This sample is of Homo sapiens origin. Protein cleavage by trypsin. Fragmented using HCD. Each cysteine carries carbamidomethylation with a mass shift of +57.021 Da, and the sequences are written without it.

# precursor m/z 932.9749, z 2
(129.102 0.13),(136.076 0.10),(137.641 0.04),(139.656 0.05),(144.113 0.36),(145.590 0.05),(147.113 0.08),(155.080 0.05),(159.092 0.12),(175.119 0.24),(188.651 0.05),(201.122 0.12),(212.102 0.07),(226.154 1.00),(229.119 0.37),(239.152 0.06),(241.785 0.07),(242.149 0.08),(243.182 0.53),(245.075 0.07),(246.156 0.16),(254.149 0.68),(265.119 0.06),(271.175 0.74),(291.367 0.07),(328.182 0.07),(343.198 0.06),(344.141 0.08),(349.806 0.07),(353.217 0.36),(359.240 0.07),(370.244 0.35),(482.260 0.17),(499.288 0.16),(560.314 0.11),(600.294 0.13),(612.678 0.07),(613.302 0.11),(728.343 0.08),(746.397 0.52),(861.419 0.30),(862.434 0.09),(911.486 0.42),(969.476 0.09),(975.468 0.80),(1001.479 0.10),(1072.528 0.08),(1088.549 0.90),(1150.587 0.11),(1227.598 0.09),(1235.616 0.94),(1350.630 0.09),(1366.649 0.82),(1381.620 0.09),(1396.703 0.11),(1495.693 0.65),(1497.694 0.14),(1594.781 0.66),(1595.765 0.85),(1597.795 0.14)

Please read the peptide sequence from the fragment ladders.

The precursor at m/z 932.9749 with charge 2+ has a neutral mass of 1863.935 Da.

We read the y series from the C-terminus, starting from water plus a proton (19.018):
y1 175.119: +156.101 = R
y2 246.156: +71.037 = A
y3 359.240: +113.084 = L/I
y5 560.314: +201.074 = maybe N + S; order not shown
y6 746.397: +186.083 = W
y7 861.419: +115.022 = D
y8 975.468: +114.049 = N
y9 1088.549: +113.081 = L/I
y10 1235.616: +147.067 = F
y11 1366.649: +131.033 = M
y12 1495.693: +129.044 = E
MH+ minus the last y ion: 369.25 = a gap, left open

From the N-terminus, the b series, with one proton (1.007) as its origin:
b 271.175: +270.168 = a gap, left open
b 370.244: +99.069 = V
b 499.288: +129.044 = E

Putting the steps together: <gap 270.168>VEMFLNDW<gap 201.074>LAR. This is not a full sequence. Mass does not tell L from I, so L stands for either.

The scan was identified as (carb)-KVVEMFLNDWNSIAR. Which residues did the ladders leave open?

270.168 Da is (carb)-KV, whose residues add up to 270.169.
201.074 Da is NS, whose residues add up to 201.075.
Total: 1863.930 Da calculated, 1863.935 Da from the precursor.

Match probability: 99%
Peak annotations: y1 = 175.12 | y2 = 246.16 | y3 = 359.24 | y5 = 560.31 | y6 = 746.40 | y7 = 861.42 | y8 = 975.47 | y9 = 1088.55 | y10 = 1235.62 | y11 = 1366.65 | y12 = 1495.69 | y13 = 1594.78 | b2 = 271.18 | b3 = 370.24 | b4 = 499.29 | b2-NH3 = 254.15 | b3-NH3 = 353.22 | b4-NH3 = 482.26 | b5-NH3 = 613.30 | a1 = 144.11 | a2 = 243.18 | SI internal = 201.12 | VE internal = 229.12 | Imm-W = 159.09